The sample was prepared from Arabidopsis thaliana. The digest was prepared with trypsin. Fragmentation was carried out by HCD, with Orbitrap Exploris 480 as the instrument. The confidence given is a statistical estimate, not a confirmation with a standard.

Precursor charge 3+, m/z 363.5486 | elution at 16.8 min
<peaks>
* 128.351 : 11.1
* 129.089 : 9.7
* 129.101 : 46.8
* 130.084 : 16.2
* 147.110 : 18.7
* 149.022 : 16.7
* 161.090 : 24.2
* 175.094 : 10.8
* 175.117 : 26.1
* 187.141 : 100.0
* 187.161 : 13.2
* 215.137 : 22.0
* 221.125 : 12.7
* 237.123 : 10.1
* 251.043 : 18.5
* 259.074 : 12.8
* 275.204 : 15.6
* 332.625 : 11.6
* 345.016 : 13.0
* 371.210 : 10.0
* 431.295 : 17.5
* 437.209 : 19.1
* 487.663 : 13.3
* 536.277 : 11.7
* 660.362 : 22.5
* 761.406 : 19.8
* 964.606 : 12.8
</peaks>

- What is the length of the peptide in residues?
  Number of residues: 10.

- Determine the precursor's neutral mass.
  Neutral mass: 1087.624 Da; formula: (m/z − 1.00728) × 3.

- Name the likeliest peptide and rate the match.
  TLLTNDGVKK, 0.99

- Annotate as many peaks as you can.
  y1-H2O 129.101
y1-NH3 130.084
y1 147.110
a2 187.141
b2 215.137
y2 275.204
y4 431.295
y6 660.362
y7 761.406